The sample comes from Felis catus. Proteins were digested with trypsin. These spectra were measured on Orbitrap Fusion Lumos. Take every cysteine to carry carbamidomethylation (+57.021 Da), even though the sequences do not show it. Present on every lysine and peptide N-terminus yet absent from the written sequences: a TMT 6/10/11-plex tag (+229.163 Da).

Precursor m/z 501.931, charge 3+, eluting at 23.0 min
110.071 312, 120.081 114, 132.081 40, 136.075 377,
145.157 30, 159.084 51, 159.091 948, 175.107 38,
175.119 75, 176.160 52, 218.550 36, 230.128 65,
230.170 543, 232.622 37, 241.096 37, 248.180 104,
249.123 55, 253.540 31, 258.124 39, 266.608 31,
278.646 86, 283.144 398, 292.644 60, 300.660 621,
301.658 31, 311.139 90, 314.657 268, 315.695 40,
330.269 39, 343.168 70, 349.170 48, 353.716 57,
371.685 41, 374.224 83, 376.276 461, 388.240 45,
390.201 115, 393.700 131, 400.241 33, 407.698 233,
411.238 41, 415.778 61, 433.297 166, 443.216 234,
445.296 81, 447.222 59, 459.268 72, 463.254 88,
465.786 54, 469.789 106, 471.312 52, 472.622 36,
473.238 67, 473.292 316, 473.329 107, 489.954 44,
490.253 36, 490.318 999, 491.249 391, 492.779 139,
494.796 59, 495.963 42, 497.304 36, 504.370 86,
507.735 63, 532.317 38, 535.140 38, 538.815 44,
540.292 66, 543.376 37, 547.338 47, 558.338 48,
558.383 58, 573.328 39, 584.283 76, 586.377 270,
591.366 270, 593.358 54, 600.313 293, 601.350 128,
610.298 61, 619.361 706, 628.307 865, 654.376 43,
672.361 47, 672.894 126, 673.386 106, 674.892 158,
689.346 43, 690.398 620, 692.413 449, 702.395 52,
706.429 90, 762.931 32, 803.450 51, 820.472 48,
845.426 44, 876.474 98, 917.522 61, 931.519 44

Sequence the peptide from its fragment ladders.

The uncharged mass of the precursor at m/z 501.931 (3+) is 1502.771 Da.

In the y series, reading runs from the C-terminus and begins at water plus a proton (19.018):
y1 376.276: +357.258 = K(+229.16)
y2 433.297: +57.021 = G
y3 490.318: +57.021 = G
y4 619.361: +129.043 = E
y5 690.398: +71.037 = A
y6 876.474: +186.076 = W
Difference between MH+ and the last y ion: 627.30 = a gap (residues unknown)

b-ion ladder, read starting at the N-terminus, from a single proton (1.007):
b1 390.201: +389.194 = C(+57.02) with the terminal +229.16
b2 491.249: +101.048 = T
b3 628.307: +137.058 = H

The match is CTHWAEGGK (calculated mass 1502.771 Da).

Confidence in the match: high, 99%
Ions assigned:
mz,ion
376.276,y(1)
433.297,y(2)
490.318,y(3)
619.361,y(4)
690.398,y(5)
876.474,y(6)
390.201,b(1)
491.249,b(2)
628.307,b(3)
314.657,b(3) 2+
407.698,b(4) 2+
443.216,b(5) 2+
507.735,b(6) 2+
473.292,y(3)-NH3
601.350,y(4)-H2O
473.238,b(2)-H2O
610.298,b(3)-H2O
463.254,a(2)
600.313,a(3)
230.128,int. WA-CO
258.124,int. WA
110.071,H immonium
159.091,W immonium
230.170,whole tag